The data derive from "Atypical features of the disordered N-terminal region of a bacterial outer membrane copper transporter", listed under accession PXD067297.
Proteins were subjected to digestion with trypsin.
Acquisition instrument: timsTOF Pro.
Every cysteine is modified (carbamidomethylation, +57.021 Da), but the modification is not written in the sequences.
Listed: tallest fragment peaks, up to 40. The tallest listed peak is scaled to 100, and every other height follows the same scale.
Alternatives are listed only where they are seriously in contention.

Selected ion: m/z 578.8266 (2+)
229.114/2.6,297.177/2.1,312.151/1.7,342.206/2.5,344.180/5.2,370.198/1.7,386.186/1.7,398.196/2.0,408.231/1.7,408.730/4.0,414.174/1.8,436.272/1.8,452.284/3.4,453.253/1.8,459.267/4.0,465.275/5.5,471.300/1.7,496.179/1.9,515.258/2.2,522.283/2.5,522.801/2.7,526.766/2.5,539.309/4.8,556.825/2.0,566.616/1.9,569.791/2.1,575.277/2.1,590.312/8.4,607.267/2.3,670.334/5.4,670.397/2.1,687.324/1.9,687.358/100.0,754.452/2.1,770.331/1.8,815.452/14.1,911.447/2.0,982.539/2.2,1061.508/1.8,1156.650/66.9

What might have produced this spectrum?
LDLKPMGGAVR (near certain)

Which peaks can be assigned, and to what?
459.267 = y5, 590.312 = y6, 687.358 = y7, 344.180 = y7^2, 815.452 = y8, 408.231 = y8^2, 522.283 = y10^2, 342.206 = b3, 982.539 = b10, 670.334 = y7-17, 452.284 = b4-18, 1156.650 = prec